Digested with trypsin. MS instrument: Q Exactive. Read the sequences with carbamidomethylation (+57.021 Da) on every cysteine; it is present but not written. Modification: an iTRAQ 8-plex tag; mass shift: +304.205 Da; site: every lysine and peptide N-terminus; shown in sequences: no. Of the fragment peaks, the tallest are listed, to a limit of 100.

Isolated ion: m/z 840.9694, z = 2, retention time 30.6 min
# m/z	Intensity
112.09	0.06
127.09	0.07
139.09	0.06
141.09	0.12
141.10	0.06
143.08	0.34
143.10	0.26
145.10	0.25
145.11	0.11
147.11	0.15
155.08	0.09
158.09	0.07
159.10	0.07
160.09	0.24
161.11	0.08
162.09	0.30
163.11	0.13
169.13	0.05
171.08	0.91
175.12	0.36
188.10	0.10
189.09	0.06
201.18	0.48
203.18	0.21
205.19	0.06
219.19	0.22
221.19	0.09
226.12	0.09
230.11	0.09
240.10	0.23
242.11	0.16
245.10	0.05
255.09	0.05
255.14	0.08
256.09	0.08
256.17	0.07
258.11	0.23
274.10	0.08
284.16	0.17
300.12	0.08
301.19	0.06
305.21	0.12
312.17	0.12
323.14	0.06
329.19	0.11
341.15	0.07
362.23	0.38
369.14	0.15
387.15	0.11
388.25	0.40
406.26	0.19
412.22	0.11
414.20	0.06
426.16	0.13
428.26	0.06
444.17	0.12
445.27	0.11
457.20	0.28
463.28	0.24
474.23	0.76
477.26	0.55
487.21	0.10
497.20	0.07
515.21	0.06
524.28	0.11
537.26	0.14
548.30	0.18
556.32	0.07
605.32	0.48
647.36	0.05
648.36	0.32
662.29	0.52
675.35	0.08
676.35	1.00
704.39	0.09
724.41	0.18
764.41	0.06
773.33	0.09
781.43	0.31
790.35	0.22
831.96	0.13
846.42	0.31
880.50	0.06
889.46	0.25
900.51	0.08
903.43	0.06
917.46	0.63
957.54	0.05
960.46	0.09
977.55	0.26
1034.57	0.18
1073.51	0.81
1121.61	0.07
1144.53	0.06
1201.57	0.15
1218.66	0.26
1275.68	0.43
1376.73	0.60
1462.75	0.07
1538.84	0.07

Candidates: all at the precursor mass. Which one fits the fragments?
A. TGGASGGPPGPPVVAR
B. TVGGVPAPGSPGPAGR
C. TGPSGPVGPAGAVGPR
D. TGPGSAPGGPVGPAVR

Answer C: TGPSGPVGPAGAVGPR. Matched b and y ion counts: 7 for A, 3 for B, 18 for C and 8 for D.

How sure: almost certain, 99%
Annotation:
R-NH3 immonium: 112.09
y1-NH3: 158.09
y1: 175.12
y2-NH3: 255.14
y3-NH3: 312.17
y3: 329.19
b1: 406.26
y4: 428.26
b2-H2O: 445.27
b2: 463.28
y6: 556.32
b4: 647.36
b5: 704.39
y8: 724.41
y9-NH3: 764.41
y9: 781.43
precursor-H2O++: 831.96
y10: 880.50
b7: 900.51
b8: 957.54
y11: 977.55
y12: 1034.57
y13: 1121.61
y14: 1218.66
y15: 1275.68